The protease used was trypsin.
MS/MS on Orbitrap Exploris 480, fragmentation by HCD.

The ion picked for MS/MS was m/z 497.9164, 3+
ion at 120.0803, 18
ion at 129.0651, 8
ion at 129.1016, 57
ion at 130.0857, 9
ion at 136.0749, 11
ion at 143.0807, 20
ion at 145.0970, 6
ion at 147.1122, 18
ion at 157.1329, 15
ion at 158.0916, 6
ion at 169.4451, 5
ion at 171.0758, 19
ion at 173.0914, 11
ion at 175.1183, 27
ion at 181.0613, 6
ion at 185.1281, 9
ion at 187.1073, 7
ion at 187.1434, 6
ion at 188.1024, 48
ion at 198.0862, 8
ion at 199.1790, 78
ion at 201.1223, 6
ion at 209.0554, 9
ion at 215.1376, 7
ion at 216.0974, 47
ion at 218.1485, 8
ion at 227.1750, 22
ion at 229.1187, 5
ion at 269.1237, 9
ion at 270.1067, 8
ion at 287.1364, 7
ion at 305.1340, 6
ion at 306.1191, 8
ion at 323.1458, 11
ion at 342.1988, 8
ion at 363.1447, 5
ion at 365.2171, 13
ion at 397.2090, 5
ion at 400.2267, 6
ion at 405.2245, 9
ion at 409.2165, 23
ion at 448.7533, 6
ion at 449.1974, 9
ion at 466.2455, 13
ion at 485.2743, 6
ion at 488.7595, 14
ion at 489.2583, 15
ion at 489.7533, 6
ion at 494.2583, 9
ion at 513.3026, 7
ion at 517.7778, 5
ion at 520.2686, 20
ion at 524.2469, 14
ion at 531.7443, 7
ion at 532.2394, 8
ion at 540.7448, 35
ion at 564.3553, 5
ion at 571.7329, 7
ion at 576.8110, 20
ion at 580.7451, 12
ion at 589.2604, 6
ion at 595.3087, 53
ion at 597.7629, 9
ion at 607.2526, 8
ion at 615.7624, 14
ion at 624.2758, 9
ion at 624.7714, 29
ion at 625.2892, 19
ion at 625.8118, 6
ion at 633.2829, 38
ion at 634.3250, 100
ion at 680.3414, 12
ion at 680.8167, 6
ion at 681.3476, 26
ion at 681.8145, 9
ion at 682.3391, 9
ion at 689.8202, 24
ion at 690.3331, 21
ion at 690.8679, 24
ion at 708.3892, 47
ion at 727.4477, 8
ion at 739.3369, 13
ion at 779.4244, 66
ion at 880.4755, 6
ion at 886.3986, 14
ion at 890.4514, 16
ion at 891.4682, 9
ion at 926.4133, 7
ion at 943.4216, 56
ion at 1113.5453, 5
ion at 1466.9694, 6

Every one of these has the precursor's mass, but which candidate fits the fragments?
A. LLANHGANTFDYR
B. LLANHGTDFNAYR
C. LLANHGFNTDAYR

C fits best. b and y ion matches: 9 for A, 9 for B and 12 for C.

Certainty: secure
Annotated peaks:
199.1790  a2
943.4216  y8
633.2829  y11++
540.7448  y9++
624.7714  y11-NH3++
175.1183  y1
689.8202  y12++
409.2165  y3
227.1750  b2
625.2892  y5
120.0803  imm. F
524.2469  y4
886.3986  y7
739.3369  y6
323.1458  internal-ANH
136.0749  imm. Y
597.7629  y10++
624.2758  y11-H2O++
531.7443  y9-H2O++
158.0916  y1-NH3
680.8167  y12-H2O++
589.2604  y10-NH3++